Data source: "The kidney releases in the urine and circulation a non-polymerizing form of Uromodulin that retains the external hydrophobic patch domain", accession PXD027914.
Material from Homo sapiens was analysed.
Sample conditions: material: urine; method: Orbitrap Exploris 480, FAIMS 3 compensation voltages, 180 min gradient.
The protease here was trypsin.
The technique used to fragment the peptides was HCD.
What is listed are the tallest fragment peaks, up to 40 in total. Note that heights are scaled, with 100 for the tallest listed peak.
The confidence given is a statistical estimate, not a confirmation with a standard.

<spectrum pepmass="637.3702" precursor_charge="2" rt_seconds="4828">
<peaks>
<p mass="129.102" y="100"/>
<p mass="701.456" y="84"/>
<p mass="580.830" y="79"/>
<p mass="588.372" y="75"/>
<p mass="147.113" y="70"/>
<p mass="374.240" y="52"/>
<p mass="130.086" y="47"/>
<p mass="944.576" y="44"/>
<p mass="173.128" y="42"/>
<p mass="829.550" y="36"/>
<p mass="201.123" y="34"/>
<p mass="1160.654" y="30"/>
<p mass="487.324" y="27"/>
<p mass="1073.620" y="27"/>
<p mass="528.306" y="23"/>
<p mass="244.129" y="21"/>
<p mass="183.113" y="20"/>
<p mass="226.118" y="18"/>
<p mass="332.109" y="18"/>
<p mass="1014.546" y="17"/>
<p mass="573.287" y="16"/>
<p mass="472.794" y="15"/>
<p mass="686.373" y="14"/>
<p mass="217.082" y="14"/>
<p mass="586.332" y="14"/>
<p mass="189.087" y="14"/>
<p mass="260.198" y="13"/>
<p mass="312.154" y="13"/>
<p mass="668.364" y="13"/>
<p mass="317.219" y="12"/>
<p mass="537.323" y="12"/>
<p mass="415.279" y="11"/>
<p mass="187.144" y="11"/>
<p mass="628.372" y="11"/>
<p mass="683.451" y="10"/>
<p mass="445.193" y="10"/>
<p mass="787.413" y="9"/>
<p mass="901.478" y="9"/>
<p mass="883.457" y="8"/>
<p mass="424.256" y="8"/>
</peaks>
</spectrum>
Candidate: LSEDKLTIGGIK [0.99]
Matched intensity: 93%
Bonds covered: 11 of 11
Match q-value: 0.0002
Assigned peaks:
- 129.102: y1-H2O+
- 130.086: y1-NH3+
- 147.113: y1+
- 173.128: a2+
- 183.113: b2-H2O+
- 189.087: SE-CO internal
- 201.123: b2+
- 217.082: SE internal
- 244.129: DK internal
- 260.198: y2+
- 312.154: b3-H2O+
- 317.219: y3+
- 332.109: SED internal
- 374.240: y4+
- 415.279: y8++
- 445.193: b4+
- 472.794: y9++
- 487.324: y5+
- 528.306: y10-H2O++
- 573.287: b5+
- 580.830: y11++
- 588.372: y6+
- 628.372: precursor-H2O++
- 668.364: b6-H2O+
- 683.451: y7-H2O+
- 686.373: b6+
- 701.456: y7+
- 787.413: b7+
- 829.550: y8+
- 944.576: y9+
- 1014.546: b10+
- 1073.620: y10+
- 1160.654: y11+